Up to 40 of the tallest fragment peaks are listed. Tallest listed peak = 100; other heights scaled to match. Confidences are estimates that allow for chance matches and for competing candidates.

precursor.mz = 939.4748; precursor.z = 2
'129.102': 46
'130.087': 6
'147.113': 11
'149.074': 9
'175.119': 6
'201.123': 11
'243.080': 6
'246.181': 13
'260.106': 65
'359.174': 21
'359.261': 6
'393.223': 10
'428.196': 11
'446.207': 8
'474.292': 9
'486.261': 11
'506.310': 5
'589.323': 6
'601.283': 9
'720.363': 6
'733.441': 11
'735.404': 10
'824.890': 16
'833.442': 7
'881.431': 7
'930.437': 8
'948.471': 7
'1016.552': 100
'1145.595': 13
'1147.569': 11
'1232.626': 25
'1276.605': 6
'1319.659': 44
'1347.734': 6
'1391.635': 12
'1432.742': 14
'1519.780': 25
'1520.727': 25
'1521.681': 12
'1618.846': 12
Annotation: y(10) = 1016.552; b(2) = 260.106; y(13) = 1319.659; y(12) = 1232.626; y(15) = 1519.780; b(3) = 359.174; y(14) = 1432.742; y(11) = 1145.595; y(16) = 1618.846; SL internal = 201.123; y(7) = 733.441; b(4)-H2O = 428.196; y(3) = 393.223; b(4) = 446.207; b(2)-NH3 = 243.080; y(1) = 175.119; y(4) = 506.310
Possible peptides:
1. MQVSLSSEPGEGGIIAFR 99%
Modified residues: none
Formula: C81H132N22O27S
Bonds covered: 11 of 17
From protein: Translocon-associated protein subunit beta (PSYICH_LOCUS4429, A0A9P0G7V7)
Protein positions: 127-144
Taxon: Psylliodes chrysocephalus
Likely co-fragmented peptide: DLKEDEAQDLMDDIVK [z=2] - y(1) = 147.113; y(2) = 246.181; y(4) = 474.292; y(5) = 589.323; b(5) = 601.283; y(6) = 720.363; y(7) = 833.442; y(8) = 948.471; y(10) = 1147.569; y(11) = 1276.605; y(12) = 1391.635

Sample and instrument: The material is from Psylliodes chrysocephalus. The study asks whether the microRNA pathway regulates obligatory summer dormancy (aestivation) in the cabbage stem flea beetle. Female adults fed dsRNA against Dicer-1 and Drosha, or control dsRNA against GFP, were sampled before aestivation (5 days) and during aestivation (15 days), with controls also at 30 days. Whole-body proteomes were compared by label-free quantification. Sample details: material: whole body, adult females (pool of 4). Peptides were generated by digestion with trypsin. Fragmentation by HCD; spectra measured on Q Exactive.